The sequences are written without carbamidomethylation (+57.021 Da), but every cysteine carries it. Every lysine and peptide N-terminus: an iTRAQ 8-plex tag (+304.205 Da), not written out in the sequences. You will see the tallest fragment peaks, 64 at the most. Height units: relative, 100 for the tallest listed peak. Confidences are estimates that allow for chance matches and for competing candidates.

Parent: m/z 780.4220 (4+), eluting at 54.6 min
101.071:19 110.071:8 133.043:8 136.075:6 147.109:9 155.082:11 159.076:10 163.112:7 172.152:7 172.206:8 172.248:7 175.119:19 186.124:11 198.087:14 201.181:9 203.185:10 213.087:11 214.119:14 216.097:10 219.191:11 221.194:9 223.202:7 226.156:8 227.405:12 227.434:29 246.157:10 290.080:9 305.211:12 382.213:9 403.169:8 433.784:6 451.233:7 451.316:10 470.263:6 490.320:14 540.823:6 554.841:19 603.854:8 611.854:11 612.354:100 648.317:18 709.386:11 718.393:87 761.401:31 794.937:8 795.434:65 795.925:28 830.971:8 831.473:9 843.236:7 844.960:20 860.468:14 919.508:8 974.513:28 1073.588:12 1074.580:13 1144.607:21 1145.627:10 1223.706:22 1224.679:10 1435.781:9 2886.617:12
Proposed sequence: EKLEDPDPGVQSAAVNVICELAR
Reliability: 0.99
PTMs: only the fixed ones | Intensity explained: 68% | Bond coverage: 15 of 22 | Neutral mass: 3117.659 Da | Order not fixed by the main ion series: E1-K2, P6-D7, P8-G9, Q11-A13, C19-L21
Fragment assignments: 612.354 (b5²⁺), 718.393 (b7²⁺), 795.434 (b9²⁺), 761.401 (y6), 974.513 (y8), 1223.706 (b5), 1144.607 (y10), 844.960 (b10²⁺), 101.071 (imm(Q)), 175.119 (y1), 554.841 (b4²⁺), 648.317 (y5), 214.119 (internal-VN), 198.087 (internal-QS-H2O), 490.320 (b3²⁺), 860.468 (y7), 1073.588 (y9), 305.211 (whole tag), 709.386 (b7-H2O²⁺), 213.087 (internal-DP), 186.124 (internal-VN-CO), 155.082 (internal-PG), 216.097 (internal-QS), 246.157 (y2), 159.076 (internal-SA), 290.080 (internal-CE), 1435.781 (b7), 133.043 (imm(C(cam))), 603.854 (b5-NH3²⁺), 433.784 (b2²⁺), 470.263 (y4-H2O)

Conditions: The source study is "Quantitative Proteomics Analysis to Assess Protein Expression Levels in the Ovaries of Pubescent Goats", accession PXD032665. The material is from Capra hircus. The study compares ovarian protein abundance between prepubertal and pubertal goats of an indigenous breed to find proteins linked to puberty onset. Left ovaries from three prepubertal and three pubertal goats were labelled with iTRAQ, pooled and analysed together by LC-MS/MS. Sample conditions: strain: Anhui white goat; material: ovary; itraq mix: prepubertal and pubertal ovaries. Cleavage enzyme: trypsin. Measurements were performed with Q Exactive HF as the instrument.